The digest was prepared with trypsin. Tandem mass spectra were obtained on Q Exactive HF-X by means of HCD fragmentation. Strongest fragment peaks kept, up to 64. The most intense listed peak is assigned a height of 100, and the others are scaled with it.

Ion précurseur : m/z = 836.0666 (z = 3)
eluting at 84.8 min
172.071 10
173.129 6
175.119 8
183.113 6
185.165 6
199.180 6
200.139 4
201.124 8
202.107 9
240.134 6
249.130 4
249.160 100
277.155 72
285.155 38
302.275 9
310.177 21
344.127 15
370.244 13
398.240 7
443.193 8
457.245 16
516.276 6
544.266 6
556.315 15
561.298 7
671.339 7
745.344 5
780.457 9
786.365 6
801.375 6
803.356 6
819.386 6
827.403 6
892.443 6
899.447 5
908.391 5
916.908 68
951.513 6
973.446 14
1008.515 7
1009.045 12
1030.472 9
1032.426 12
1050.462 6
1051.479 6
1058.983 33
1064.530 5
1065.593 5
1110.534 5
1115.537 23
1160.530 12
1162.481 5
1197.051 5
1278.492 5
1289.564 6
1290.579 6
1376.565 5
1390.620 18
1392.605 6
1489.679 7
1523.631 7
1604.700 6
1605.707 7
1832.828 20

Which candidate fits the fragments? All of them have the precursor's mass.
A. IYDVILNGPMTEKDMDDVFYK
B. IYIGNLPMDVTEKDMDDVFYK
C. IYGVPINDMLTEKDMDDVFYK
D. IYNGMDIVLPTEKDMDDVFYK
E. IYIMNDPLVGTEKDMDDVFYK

B, which is IYIGNLPMDVTEKDMDDVFYK.

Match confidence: very strong, 99%
Fragment matches: 310.177 -> y2, 457.245 -> y3, 556.315 -> y4, 671.339 -> y5, 786.365 -> y6, 1032.426 -> y8, 1160.530 -> y9, 1289.564 -> y10, 1390.620 -> y11, 1489.679 -> y12, 745.344 -> y12^2, 1604.700 -> y13, 1832.828 -> y15, 916.908 -> y15^2, 973.446 -> y16^2, 1030.472 -> y17^2, 1058.983 -> y18^2, 1115.537 -> y19^2, 1197.051 -> y20^2, 277.155 -> b2, 561.298 -> b5, 908.391 -> y15-17^2, 1050.462 -> y18-17^2, 544.266 -> b5-17, 249.160 -> a2, 172.071 -> int GN, 173.129 -> int VT-28, 183.113 -> int VT-18, 201.124 -> int VT, 285.155 -> int IGN, 344.127 -> int PMD, 398.240 -> int IGNL, 443.193 -> int PMDV, 1290.579 -> y10+i, 1605.707 -> y13+i